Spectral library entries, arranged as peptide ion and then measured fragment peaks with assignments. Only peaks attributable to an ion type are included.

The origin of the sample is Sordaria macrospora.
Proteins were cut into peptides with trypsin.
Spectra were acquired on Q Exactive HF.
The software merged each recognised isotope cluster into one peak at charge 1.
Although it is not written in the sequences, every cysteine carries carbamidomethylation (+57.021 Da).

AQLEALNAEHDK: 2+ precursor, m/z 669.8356
110.0719/13 (immonium H)
129.1026/45 (y1-18)
147.1130/7 (y1)
183.0769/38 (b2-17)
200.1034/100 (b2)
262.1405/6 (y2)
314.1732/7 (internal-LEA)
382.1739/5 (y3-17)
399.2022/22 (y3)
425.2050/6 (b4-17)
528.2463/7 (y4)
599.2793/13 (y5)
713.3230/27 (y6)
826.4055/26 (y7)
897.4436/42 (y8)
1008.4678/10 (y9-18)
1026.4865/36 (y9)
1139.5671/56 (y10)
Posterior probability: 99%